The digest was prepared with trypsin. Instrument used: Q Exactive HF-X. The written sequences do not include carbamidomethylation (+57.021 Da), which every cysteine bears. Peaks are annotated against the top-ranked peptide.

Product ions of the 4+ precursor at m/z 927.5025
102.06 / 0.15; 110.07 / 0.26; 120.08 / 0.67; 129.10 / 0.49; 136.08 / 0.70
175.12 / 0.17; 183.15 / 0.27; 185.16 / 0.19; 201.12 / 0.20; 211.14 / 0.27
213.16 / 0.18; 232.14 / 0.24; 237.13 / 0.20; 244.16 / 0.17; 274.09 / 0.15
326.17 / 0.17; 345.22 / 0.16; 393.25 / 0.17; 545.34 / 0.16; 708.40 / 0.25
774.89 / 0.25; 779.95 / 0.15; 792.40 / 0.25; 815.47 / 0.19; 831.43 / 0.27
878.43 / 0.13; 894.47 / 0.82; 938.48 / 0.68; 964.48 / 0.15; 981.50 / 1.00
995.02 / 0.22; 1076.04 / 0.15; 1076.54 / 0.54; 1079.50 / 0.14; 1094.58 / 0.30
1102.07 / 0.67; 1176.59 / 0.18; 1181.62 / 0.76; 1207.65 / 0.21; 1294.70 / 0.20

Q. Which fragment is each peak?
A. 102.06 [immonium E] | 110.07 [immonium H] | 136.08 [immonium Y] | 175.12 [y(1)] | 183.15 [internal PL-CO] | 185.16 [internal IV-CO] | 201.12 [internal VT] | 211.14 [internal PL] | 213.16 [internal IV] | 232.14 [y(2)] | 237.13 [b(2)] | 326.17 [internal DPL] | 345.22 [y(3)] | 545.34 [y(5)] | 708.40 [y(6)] | 774.89 [b(16)^2+] | 792.40 [b(8)] | 831.43 [b(17)^2+] | 894.47 [y(8)] | 938.48 [b(19)^2+] | 964.48 [b(10)] | 981.50 [y(9)] | 995.02 [b(20)^2+] | 1079.50 [b(11)] | 1094.58 [y(10)] | 1102.07 [b(22)^2+] | 1181.62 [y(11)] | 1294.70 [y(12)]

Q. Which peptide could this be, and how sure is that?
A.
  HVGDLGNVTADKNGVAIVDIVDPLISLSGEYSIIGR [0.99]

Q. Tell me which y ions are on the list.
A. y1, y2, y3, y5, y6, y8, y9, y10, y11 and y12.

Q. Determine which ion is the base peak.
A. The signal at m/z 981.50 is annotated y(9): the last 9 residues (SGEYSIIGR), charge 1+.

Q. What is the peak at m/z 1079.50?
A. Ion b(11) is the peak at m/z 1079.50: the first 11 residues (HVGDLGNVTAD), charge 1+.